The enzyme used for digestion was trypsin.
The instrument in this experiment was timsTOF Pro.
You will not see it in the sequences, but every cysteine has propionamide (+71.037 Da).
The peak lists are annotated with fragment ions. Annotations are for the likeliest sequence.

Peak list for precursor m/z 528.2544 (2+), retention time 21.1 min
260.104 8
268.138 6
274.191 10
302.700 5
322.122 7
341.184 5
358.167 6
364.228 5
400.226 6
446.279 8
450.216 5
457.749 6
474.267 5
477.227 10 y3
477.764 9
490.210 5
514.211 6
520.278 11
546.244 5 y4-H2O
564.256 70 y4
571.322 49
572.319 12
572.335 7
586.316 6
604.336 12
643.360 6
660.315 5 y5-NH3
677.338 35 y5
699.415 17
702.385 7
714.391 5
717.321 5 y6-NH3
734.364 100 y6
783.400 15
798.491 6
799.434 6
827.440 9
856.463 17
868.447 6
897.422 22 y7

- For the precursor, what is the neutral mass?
  Applying (m/z − 1.00728) × 2 yields 1054.494 Da.

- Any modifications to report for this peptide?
  No, there is none to report.

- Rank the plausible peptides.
  1. GTYGLSCQR, probability 0.99

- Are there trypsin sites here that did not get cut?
  It has none.

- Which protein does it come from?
  Apolipoprotein B-100 (APOB, P04114), residues 1499 to 1507.

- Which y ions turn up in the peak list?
  y3, y4, y5, y6 and y7.